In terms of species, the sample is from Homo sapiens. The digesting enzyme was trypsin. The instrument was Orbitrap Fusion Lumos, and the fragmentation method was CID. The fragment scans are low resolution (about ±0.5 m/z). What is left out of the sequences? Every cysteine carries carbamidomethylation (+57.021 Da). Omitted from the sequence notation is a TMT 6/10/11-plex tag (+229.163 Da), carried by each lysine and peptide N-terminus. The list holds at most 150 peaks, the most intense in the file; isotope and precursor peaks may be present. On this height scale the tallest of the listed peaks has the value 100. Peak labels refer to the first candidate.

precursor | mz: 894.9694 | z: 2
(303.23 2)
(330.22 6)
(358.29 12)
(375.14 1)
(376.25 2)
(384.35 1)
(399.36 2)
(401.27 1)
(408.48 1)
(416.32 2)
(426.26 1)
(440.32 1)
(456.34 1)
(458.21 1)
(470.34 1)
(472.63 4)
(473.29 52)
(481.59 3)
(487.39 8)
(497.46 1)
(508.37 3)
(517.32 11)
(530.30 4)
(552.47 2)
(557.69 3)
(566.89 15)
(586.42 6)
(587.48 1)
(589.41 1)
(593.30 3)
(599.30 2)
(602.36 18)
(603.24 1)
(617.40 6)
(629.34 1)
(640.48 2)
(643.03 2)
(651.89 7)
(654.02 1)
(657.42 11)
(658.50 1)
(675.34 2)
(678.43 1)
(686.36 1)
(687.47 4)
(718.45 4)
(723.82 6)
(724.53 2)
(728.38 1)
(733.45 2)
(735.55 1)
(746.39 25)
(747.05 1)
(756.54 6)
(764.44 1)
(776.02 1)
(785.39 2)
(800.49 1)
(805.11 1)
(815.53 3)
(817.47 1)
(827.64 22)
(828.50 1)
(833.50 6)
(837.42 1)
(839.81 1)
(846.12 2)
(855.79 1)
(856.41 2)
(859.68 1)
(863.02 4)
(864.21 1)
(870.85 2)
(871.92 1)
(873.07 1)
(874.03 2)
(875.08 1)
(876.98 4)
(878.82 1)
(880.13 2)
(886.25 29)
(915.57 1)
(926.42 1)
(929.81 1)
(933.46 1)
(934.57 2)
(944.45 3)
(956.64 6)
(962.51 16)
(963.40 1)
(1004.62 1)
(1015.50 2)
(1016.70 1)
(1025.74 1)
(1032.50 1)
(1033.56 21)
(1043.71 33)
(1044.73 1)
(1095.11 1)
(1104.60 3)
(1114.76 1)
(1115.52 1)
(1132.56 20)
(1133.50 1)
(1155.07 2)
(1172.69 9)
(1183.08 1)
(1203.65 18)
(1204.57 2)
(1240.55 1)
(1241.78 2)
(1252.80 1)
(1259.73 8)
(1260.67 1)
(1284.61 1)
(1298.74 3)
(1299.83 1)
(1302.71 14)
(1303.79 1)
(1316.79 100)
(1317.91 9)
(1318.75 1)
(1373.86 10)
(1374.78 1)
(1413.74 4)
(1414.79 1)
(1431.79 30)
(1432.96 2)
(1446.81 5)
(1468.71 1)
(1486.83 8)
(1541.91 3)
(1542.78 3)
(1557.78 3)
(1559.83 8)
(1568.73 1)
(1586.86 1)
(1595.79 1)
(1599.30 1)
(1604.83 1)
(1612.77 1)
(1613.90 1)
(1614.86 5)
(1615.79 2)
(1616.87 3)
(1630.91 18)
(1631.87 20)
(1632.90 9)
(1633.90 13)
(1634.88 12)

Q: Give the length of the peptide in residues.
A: Its length is 16 residues.

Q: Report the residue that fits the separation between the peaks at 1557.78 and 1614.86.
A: The difference is 57.08, which corresponds to glycine (G), residue mass 57.02.

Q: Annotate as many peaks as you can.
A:
y4+: 416.32
y5+: 487.39
y6+: 586.42
y7+: 657.42
y8+: 756.54
y9+: 827.64
y10+: 956.64
y11+: 1043.71
y12+: 1172.69
y13+: 1259.73
y14+: 1316.79
y15+: 1431.79
b1+: 358.29
b2+: 473.29
b3+: 530.30
b4+: 617.40
b5+: 746.39
b6+: 833.50
b7+: 962.51
b8+: 1033.56
b9+: 1132.56
b10+: 1203.65
b11+: 1302.71
b12+: 1373.86
b13+: 1486.83
b14+: 1557.78
b15+: 1614.86
y7-NH3+: 640.48
y14-H2O+: 1298.74
y15-H2O+: 1413.74
b6-H2O+: 815.53
b7-H2O+: 944.45
a1+: 330.22
a5+: 718.45
a7+: 934.57
a9+: 1104.60
p-H2O++: 886.25
y6+ isotope: 587.48
y7+ isotope: 658.50
y9+ isotope: 828.50
b7+ isotope: 963.40
y11+ isotope: 1044.73
b9+ isotope: 1133.50
b10+ isotope: 1204.57
y13+ isotope: 1260.67
y14-H2O+ isotope: 1299.83
b11+ isotope: 1303.79
y14+ isotope: 1317.91
b12+ isotope: 1374.78
y15+ isotope: 1432.96
b15+ isotope: 1615.79

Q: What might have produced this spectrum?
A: QDGSESEAVAVALAGR (prob. 99%)

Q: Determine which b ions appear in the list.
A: b1, b2, b3, b4, b5, b6, b7, b8, b9, b10, b11, b12, b13, b14 and b15.

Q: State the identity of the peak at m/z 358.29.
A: That's b1+ at m/z 358.29, in other words the first residue (Q), charge 1+.

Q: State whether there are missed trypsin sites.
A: No, none.